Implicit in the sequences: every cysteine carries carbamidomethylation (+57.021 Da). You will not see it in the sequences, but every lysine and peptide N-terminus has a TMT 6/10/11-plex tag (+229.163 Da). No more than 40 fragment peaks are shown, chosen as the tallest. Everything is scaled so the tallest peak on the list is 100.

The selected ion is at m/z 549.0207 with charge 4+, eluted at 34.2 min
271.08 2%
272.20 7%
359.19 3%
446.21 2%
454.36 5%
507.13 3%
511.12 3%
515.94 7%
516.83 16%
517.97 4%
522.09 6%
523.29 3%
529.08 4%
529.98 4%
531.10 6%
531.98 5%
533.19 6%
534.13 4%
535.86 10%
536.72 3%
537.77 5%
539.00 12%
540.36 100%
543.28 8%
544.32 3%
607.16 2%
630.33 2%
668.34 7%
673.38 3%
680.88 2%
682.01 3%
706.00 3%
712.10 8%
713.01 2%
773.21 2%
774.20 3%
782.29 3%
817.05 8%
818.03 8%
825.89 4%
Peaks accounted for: nothing assigned
Interpretation: no reliable match

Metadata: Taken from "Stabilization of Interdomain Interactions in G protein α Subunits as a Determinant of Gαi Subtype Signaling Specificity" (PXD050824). This one is from Homo sapiens. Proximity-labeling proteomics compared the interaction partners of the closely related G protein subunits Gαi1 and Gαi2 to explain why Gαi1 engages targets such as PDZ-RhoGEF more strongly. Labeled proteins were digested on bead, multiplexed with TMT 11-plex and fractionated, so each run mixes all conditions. Enzyme used for proteolysis: trypsin. Fragmentation: CID; instrument: Orbitrap Fusion. Fragment tolerance: 0.5 m/z.